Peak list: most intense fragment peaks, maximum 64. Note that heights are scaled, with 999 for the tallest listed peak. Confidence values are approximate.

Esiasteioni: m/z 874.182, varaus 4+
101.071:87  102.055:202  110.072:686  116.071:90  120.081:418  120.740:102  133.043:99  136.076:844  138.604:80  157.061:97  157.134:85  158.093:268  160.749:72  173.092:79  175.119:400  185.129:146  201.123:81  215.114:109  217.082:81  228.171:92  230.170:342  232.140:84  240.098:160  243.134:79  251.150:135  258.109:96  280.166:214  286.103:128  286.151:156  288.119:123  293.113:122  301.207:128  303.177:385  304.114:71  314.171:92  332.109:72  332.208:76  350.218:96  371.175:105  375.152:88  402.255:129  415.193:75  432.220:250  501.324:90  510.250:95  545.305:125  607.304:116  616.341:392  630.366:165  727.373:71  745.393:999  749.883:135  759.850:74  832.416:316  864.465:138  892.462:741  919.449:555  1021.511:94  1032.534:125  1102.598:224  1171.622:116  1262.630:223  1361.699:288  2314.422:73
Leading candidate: [TMT6plex]-ATVEDFPLC[Carbamidomethyl]VHLVSDEYEQLSSEALEAGR
Conf.: 0.99
Other candidates: nothing close
Modifications: a TMT 6/10/11-plex tag on the N-terminus and carbamidomethylation on C9
Cleavages seen: 20 of 28
Source protein: Large ribosomal subunit protein uL16 (RpL10, O61231)
Residues: 41-69
Interpreted peaks:
101.071:87 [immonium Q]  102.055:202 [immonium E]  110.072:686 [immonium H]  116.071:90 [?]  120.081:418 [immonium F]  120.740:102 [?]  133.043:99 [immonium C(cam)]  136.076:844 [immonium Y]  138.604:80 [?]  157.061:97 [?]  157.134:85 [internal-AL-CO]  158.093:268 [y1-NH3]  160.749:72 [?]  173.092:79 [?]  175.119:400 [y1]  185.129:146 [internal-AL]  201.123:81 [internal-TV]  215.114:109 [y2-NH3]  217.082:81 [internal-SE]  228.171:92 [?]  230.170:342 [tag ion]  232.140:84 [y2]  240.098:160 [internal-EQ-H2O]  243.134:79 [internal-LE]  251.150:135 [internal-HL]  258.109:96 [internal-EQ]  280.166:214 [?]  286.103:128 [internal-SSE-H2O]  286.151:156 [y3-NH3]  288.119:123 [internal-SEA]  293.113:122 [internal-EY]  301.207:128 [b1]  303.177:385 [y3]  304.114:71 [internal-SSE]  314.171:92 [internal-EAL]  332.109:72 [internal-SDE]  332.208:76 [?]  350.218:96 [internal-VHL]  371.175:105 [internal-PLC[Carbamidomethyl]]  375.152:88 [internal-SSEA]  402.255:129 [b2]  415.193:75 [y4-NH3]  432.220:250 [y4]  501.324:90 [b3]  510.250:95 [internal-LC[Carbamidomethyl]VH]  545.305:125 [y5]  607.304:116 [internal-PLC[Carbamidomethyl]VH]  616.341:392 [y6]  630.366:165 [b4]  727.373:71 [?]  745.393:999 [b5]  749.883:135 [b11^2]  759.850:74 [?]  832.416:316 [y8]  864.465:138 [a6]  892.462:741 [b6]  919.449:555 [y9]  1021.511:94 [b16^2]  1032.534:125 [y10]  1102.598:224 [b8]  1171.622:116 [?]  1262.630:223 [b9]  1361.699:288 [b10]  2314.422:73 [?]

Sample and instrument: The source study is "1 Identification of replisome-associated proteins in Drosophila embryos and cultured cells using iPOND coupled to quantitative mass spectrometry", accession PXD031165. The sample derives from Drosophila melanogaster. Experimental condition: material: whole embryos; time: 3-5 h after egg laying (post-MZT); extract: iPOND streptavidin pull-down of EdU-labelled nascent chromatin; multiplexed conditions: EdU pulse and thymidine chase replicates. enzyme=trypsin. The spectra were recorded with HCD fragmentation.